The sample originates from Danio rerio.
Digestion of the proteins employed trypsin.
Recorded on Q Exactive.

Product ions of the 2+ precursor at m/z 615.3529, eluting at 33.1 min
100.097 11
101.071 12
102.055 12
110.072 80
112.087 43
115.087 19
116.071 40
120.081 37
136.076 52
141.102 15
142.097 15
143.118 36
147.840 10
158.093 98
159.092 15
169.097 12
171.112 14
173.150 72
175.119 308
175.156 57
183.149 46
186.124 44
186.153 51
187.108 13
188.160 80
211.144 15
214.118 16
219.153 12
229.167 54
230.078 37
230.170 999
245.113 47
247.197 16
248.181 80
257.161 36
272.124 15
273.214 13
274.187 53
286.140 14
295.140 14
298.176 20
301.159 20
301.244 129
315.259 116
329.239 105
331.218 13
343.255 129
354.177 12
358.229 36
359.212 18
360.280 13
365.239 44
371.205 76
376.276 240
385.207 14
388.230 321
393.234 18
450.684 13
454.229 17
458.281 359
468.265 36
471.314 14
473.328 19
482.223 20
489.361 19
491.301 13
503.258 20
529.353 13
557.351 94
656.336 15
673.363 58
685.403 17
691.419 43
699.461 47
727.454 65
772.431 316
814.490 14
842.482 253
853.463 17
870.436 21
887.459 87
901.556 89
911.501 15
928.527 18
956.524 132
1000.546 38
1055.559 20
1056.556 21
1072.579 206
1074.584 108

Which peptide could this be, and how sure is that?
(tmt)-LDVGLDNVR - 99%

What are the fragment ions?
230.170 cleaved tag; 458.281 b2; 388.230 y3; 772.431 y7; 175.119 y1; 842.482 b6; 956.524 b7; 343.255 b1; 315.259 a1; 158.093 y1-NH3; 557.351 b3; 887.459 y8; 371.205 y3-NH3; 727.454 b5; 673.363 y6; 274.187 y2; 699.461 a5; 186.124 int(NV-CO); 112.087 imm. R-NH3; 230.078 int(DN); 257.161 y2-NH3; 143.118 int(GL-CO); 870.436 y8-NH3; 503.258 y4; 928.527 a7; 214.118 int(NV); 656.336 y6-NH3; 272.124 int(DVG); 171.112 int(GL); 814.490 a6; 286.140 int(GLD); 385.207 int(DVGL); 529.353 a3

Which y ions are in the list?
y1, y2, y3, y4, y6, y7 and y8.

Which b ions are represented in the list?
b1, b2, b3, b5, b6 and b7.

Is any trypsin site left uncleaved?
Zero.

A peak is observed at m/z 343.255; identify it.
m/z 343.255: b1, the first residue (L), charge 1+.